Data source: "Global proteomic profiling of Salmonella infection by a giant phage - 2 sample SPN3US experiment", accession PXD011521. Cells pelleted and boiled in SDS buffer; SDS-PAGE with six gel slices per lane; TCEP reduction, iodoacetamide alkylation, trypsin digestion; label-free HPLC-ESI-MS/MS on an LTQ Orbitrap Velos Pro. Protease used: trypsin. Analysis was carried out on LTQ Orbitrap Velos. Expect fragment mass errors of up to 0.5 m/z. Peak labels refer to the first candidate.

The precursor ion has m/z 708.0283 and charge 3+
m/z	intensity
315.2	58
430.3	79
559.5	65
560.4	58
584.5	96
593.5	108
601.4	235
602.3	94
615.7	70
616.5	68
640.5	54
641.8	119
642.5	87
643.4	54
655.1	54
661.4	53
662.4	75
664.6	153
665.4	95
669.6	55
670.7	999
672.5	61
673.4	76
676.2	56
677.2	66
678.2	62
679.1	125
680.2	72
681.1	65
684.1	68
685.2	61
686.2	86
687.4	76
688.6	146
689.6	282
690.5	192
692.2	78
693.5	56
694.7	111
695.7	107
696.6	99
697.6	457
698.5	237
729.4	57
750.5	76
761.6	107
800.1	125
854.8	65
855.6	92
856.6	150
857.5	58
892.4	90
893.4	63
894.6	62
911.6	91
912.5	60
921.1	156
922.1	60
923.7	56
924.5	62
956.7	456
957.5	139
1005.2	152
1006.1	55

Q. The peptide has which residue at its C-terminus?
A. Lysine (K).

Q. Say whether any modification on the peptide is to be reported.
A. No, nothing to report.

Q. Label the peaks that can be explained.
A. 601.4 is y5+, 729.4 is y6+, 892.4 is y7+, 750.5 is y12++, 800.1 is y13++, 856.6 is y14++, 921.1 is y15++, 956.7 is y16++, 1005.2 is y17++, 670.7 is y17+++, 697.6 is b12++, 761.6 is b13++, 688.6 is b12-H2O++, 602.3 is y5+ isotope, 893.4 is y7+ isotope

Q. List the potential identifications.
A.
  LPAELVVHENQYQPLDEK (secure)

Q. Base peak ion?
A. You are looking at y17+++ at m/z 670.7, which corresponds to the last 17 residues (PAELVVHENQYQPLDEK), charge 3+.

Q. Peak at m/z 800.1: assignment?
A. m/z 800.1 is assigned as y13++, that is, the last 13 residues (VVHENQYQPLDEK), charge 2+.